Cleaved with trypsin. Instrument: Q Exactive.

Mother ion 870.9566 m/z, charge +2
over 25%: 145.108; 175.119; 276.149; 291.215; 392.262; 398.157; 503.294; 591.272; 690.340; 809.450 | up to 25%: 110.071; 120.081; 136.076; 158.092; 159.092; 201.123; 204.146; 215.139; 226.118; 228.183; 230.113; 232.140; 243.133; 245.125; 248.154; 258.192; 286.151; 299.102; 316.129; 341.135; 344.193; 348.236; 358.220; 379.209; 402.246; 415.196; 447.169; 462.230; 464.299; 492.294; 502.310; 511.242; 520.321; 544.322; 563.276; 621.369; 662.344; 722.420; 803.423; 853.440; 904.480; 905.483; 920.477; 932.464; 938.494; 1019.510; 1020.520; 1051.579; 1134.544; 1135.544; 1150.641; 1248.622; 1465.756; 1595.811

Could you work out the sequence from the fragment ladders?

The precursor, m/z 870.9566 with charge state 2+, has neutral mass 1739.899 Da.

Start at 19.018 (water plus a proton) and follow the y series from the C-terminus:
y1 291.215: +272.197 = K(+144.10)
y2 392.262: +101.047 = T
y3 520.321: +128.059 = Q
y4 621.369: +101.048 = T
y5 722.420: +101.051 = T
y6 809.450: +87.030 = S
y7 938.494: +129.044 = E
y8 1051.579: +113.085 = L/I
y9 1150.641: +99.062 = V
y11 1465.756: +315.115 = perhaps E + W (order unknown)
The gap from the last y ion to the whole peptide (MH+) is 275.15, which corresponds to M with the terminal +144.10

From a start of one proton (1.007), the b ions read from the N-terminal end:
b1 276.149: +275.142 = M with the terminal +144.10
b2 462.230: +186.081 = W
b3 591.272: +129.042 = E
b4 690.340: +99.068 = V
b5 803.423: +113.083 = L/I
b6 932.464: +129.041 = E
b7 1019.510: +87.046 = S

Sequence matched: [iTRAQ4plex]-MWEVLESTTQTK[iTRAQ4plex] (theoretical mass 1739.901 Da). Note that the steps do not separate L from I.

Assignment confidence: 0.99
Explained peaks: y1 +K[iTRAQ4plex] at 291.215 | y2 +T at 392.262 | y3 +Q at 520.321 | y4 +T at 621.369 | y5 +T at 722.420 | y6 +S at 809.450 | y7 +E at 938.494 | y8 +L at 1051.579 | y9 +V at 1150.641 | y11 +WE at 1465.756 | b1 +[iTRAQ4plex]-M at 276.149 | b2 +W at 462.230 | b3 +E at 591.272 | b4 +V at 690.340 | b5 +L at 803.423 | b6 +E at 932.464 | b7 +S at 1019.510 | y3-H2O at 502.310 | y3-NH3 at 503.294 | y7-H2O at 920.477 | a1 at 248.154 | a3 at 563.276 | a4 at 662.344 | int LE-CO at 215.139 | int TQ at 230.113 | int LE at 243.133 | int WE at 316.129 | int WEV at 415.196 | immonium W at 159.092 | tag ion at 145.108